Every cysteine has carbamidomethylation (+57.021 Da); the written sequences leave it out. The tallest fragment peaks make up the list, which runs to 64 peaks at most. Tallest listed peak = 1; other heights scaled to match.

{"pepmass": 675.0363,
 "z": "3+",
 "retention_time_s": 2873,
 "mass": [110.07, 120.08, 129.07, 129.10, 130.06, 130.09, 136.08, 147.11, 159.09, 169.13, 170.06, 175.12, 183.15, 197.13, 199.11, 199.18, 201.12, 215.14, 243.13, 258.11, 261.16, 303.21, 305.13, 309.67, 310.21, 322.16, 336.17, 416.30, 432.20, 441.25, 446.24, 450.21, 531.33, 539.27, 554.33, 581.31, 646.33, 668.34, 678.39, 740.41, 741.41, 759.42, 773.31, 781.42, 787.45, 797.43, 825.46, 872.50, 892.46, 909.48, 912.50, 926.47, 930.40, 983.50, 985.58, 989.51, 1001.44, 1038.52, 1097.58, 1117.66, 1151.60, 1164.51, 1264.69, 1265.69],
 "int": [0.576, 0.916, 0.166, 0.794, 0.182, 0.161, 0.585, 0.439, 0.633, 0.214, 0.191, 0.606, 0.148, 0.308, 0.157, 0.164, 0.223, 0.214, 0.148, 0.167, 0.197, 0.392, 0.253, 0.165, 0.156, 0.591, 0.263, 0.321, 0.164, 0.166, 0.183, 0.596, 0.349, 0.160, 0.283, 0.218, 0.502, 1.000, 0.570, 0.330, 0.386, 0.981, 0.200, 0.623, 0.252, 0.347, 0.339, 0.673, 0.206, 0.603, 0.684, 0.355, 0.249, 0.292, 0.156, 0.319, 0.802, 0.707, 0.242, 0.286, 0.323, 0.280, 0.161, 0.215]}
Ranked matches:
  [Acetyl]-VGHNPVLLLEQLSYDRK (prob. 85%)
Molecular formula: C91H147N25O27
Calculated monoisotopic mass: 2022.0898 Da
Precursor error: -1.4 ppm
Intensity explained: 57%
Cleavages seen: 13 of 16
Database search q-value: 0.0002
Precursor neutral mass: 2022.087 Da
Stretches of unproven order: V1-G2, P5-V6, Y14-D15
Peak identities:
110.07,H immonium
129.10,y1-H2O
130.09,y1-NH3
136.08,Y immonium
147.11,y1
169.13,internal-PV-CO
197.13,internal-PV
199.11,b2
201.12,internal-LS
215.14,internal-LE-CO
243.13,internal-LE
258.11,internal-EQ
303.21,y2
310.21,internal-PVL
336.17,b3
432.20,b4-H2O
446.24,y7-H2O++
450.21,b4
581.31,y4
646.33,b6
668.34,y5
678.39,b12++
741.41,b7-H2O
759.42,b7
781.42,y6
787.45,y13++
872.50,b8
892.46,y7-NH3
909.48,y7
985.58,b9
1038.52,y8
1151.60,y9
1264.69,y10
1265.69,y10 isotope

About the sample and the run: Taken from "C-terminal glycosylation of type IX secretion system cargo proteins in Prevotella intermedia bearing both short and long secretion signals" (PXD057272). Species: Prevotella intermedia ATCC 25611 = DSM 20706. The sample: strain: ATCC 25611; medium: brain-heart infusion and tryptic soy broth with hemin, vitamin K and cysteine; time: 24 h growth. The digest was prepared with trypsin. MS/MS acquired on Orbitrap Fusion Lumos.